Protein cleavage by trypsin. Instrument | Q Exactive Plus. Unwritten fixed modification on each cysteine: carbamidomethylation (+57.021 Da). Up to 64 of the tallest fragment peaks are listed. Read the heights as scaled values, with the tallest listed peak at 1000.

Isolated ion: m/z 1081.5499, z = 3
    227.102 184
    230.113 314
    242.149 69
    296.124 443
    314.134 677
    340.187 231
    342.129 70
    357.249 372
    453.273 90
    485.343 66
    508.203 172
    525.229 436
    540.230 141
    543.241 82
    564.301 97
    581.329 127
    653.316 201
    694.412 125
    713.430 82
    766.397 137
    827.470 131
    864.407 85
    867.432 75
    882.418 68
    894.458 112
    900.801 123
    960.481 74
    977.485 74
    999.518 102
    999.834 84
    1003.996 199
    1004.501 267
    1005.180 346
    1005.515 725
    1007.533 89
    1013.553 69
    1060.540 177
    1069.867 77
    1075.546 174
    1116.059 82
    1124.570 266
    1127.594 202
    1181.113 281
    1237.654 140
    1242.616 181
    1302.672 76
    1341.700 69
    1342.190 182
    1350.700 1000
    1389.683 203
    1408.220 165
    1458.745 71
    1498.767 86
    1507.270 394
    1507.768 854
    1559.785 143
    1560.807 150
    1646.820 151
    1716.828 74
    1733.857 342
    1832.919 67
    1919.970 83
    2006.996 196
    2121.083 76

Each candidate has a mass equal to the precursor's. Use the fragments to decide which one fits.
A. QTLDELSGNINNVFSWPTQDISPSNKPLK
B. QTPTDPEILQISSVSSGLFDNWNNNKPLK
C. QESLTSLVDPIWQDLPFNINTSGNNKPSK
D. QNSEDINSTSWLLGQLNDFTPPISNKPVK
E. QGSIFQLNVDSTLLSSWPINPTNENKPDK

Select B (QTPTDPEILQISSVSSGLFDNWNNNKPLK). Matched b and y ions by option: 4 for A, 29 for B, 1 for C, 1 for D and 0 for E.

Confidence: 99%
Peak identities: 227.10 [internal PE], 230.11 [b(2)], 242.15 [internal LQ], 296.12 [internal PTD-H2O], 314.13 [internal PTD], 340.19 [internal PEI], 342.13 [internal DPE], 357.25 [y(3)], 453.27 [internal PEIL], 485.34 [y(4)], 525.23 [b(5)-H2O], 540.23 [internal PTDPE], 543.24 [b(5)], 564.30 [y(9)++], 581.33 [internal PEILQ], 653.32 [internal PTDPEI], 694.41 [internal PEILQI], 713.43 [y(6)], 827.47 [y(7)], 864.41 [b(8)-H2O], 867.43 [y(15)++], 882.42 [b(8)], 960.48 [y(17)++], 977.49 [b(9)-H2O], 1004.00 [y(18)++], 1004.50 [y(18)++ 13C], 1005.18 [y(27)+++], 1005.52 [y(27)+++ 13C], 1013.55 [y(8)], 1060.54 [y(19)++], 1075.55 [parent-H2O+++], 1116.06 [y(20)-NH3++], 1124.57 [y(20)++], 1127.59 [y(9)], 1181.11 [y(21)++], 1237.65 [y(22)++], 1242.62 [y(10)], 1341.70 [y(24)-H2O++], 1342.19 [y(24)-NH3++], 1350.70 [y(24)++], 1389.68 [y(11)], 1408.22 [y(25)++], 1458.75 [y(26)++], 1498.77 [y(27)-NH3++], 1507.27 [y(27)++], 1507.77 [y(27)++ 13C], 1559.79 [y(13)], 1646.82 [y(14)], 1716.83 [y(15)-NH3], 1733.86 [y(15)], 1832.92 [y(16)], 1919.97 [y(17)], 2007.00 [y(18)]